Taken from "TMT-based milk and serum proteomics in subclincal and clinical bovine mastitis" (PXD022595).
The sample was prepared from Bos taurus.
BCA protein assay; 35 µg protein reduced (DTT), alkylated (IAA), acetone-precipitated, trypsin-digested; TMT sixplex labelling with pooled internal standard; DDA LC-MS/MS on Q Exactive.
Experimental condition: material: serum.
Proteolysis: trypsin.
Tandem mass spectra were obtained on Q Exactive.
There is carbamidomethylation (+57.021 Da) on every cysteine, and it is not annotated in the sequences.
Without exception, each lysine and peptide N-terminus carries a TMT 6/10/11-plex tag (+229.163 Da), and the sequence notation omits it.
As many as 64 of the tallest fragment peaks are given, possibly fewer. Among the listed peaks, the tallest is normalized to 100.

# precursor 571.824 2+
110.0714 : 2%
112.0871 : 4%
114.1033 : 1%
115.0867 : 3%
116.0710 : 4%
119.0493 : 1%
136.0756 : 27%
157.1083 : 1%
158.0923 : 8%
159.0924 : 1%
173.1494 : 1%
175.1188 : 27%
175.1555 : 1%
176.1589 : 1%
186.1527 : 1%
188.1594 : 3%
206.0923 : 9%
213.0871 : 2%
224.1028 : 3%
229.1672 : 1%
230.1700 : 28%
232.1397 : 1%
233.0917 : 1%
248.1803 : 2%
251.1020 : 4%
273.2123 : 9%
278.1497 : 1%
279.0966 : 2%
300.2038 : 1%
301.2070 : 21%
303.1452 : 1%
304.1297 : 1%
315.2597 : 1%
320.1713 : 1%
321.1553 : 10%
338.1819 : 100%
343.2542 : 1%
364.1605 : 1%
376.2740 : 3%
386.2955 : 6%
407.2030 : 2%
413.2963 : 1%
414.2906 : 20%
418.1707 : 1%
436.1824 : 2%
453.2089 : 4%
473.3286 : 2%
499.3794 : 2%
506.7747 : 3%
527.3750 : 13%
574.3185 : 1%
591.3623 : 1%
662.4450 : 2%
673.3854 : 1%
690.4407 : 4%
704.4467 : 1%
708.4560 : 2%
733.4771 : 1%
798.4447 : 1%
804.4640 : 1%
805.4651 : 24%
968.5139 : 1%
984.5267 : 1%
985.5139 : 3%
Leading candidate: AILYN[Deamidated]YR (99%)
PTMs: deamidation on N5; Formula: C51[13C]4H84N11[15N]O14; Calculated mass: 1141.6334 Da; Intensity explained: 80%
Ions assigned: 112.0871 imm(R-NH3), 136.0756 imm(Y), 157.1083 y1-H2O, 158.0923 y1-NH3, 175.1188 y1, 230.1700 intact tag, 251.1020 YN[Deamidated]-CO internal, 273.2123 a1, 279.0966 YN[Deamidated] internal, 301.2070 b1, 320.1713 y2-H2O, 321.1553 y2-NH3, 338.1819 y2, 386.2955 a2, 414.2906 b2, 436.1824 y3-NH3, 453.2089 y3, 499.3794 a3, 527.3750 b3, 662.4450 a4, 690.4407 b4, 805.4651 b5